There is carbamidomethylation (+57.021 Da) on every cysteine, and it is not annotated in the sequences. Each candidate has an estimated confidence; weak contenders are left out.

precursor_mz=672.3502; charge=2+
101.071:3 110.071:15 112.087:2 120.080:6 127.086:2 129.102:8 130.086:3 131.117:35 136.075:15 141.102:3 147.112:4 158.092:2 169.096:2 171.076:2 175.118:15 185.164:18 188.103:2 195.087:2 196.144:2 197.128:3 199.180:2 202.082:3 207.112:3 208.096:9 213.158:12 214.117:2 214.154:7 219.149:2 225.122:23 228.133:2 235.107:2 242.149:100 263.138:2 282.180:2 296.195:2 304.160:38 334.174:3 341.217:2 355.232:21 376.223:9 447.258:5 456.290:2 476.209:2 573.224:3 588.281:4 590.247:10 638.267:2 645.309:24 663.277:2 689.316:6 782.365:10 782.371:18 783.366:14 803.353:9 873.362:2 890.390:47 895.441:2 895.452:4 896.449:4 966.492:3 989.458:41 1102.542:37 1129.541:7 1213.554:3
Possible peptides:
1. LQIVSNVNGDER (almost certain, 99%)
Modified residues: none
Monoisotopic mass: 1342.6841 Da
Error: +1.3 ppm
Intensity explained: 62%
Order not shown by the fragments: L1-Q2, G9-D10
Ions assigned: 242.149 -> b2; 890.390 -> y8; 989.458 -> y9; 304.160 -> y2; 1102.542 -> y10; 225.122 -> b2-NH3; 355.232 -> b3; 185.164 -> IV-CO internal; 175.118 -> y1; 213.158 -> IV internal; 590.247 -> y5; 803.353 -> y7; 214.154 -> a2; 689.316 -> y6; 202.082 -> SN internal; 101.071 -> immonium Q; 573.224 -> y5-NH3; 158.092 -> y1-NH3; 476.209 -> y4; 873.362 -> y8-NH3; 341.217 -> QIV internal; 112.087 -> immonium R-NH3; 214.117 -> NV internal

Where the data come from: Peptides were produced with trypsin as the protease. Acquisition was done on Q Exactive. Multiply charged fragments may be listed at their singly charged m/z, since the data were charge-deconvoluted.